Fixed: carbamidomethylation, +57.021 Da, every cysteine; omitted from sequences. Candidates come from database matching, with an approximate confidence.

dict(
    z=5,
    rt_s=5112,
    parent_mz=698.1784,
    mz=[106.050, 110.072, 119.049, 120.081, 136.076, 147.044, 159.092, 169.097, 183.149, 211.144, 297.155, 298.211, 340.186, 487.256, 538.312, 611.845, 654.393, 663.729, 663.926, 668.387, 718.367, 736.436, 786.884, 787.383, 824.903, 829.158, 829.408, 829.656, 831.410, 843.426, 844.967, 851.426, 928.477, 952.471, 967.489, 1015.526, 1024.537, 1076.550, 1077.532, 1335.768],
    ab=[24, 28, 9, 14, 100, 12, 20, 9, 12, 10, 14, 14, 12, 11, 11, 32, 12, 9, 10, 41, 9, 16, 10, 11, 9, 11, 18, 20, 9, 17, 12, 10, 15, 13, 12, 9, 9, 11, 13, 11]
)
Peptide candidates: {"KKGPEPVPLEFIPAQGLLGRPGELCAQHFTLS": "90%"}
PTMs: only the fixed ones
Calculated mass: 3485.8493 Da
Taxon: Homo sapiens
Observed mass: 3485.856 Da
Residues whose order the peaks leave open: K1-V7, P8-E10, P13-Q15, G19-L31
Interpreted peaks: 106.050 [y1], 110.072 [immonium H], 120.081 [immonium F], 297.155 [PAQ internal], 340.186 [PLE internal], 487.256 [PLEF internal], 538.312 [b10^2], 611.845 [b11^2], 668.387 [b12^2], 736.436 [b7], 786.884 [y14^2], 787.383 [y14^2 isotope], 843.426 [y15^2], 844.967 [b16^2], 928.477 [y17^2], 1076.550 [y20^2], 1335.768 [b12]

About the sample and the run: The origin of the sample is Homo sapiens. Fragmentation was carried out by HCD.